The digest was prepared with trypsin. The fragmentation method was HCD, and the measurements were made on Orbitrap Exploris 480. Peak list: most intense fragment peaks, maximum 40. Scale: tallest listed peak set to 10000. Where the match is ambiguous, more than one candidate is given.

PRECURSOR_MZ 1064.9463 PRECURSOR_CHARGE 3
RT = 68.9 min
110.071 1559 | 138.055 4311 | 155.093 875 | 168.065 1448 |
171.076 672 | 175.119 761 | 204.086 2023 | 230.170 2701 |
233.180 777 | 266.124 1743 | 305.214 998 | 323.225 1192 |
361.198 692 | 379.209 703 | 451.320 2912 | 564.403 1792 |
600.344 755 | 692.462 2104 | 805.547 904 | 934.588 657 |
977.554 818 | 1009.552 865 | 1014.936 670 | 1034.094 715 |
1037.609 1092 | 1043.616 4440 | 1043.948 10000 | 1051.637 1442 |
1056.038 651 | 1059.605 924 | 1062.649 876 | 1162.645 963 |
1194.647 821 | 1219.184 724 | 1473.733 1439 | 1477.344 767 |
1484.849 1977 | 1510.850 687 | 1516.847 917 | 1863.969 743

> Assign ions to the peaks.
- y1, 451.320
- y2, 564.403
- y3, 692.462
- y4, 805.547
- y5, 934.588
- y6, 1062.649
- b4, 1051.637
- b9^2, 1009.552
- b12^2, 1194.647
- p-CH4SO^3, 1043.616
- intact tag, 305.214
- p-CH4SO^3 M+1, 1043.948

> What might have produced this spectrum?
[TMTpro]-AQK[TMTpro]DEEK[TMTpro]M[Oxidation]EIQEIQLK[TMTpro]
Confidence in the match: 99%

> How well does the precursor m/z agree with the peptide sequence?
The computed m/z is 1064.9479; the error is therefore -1.5 ppm.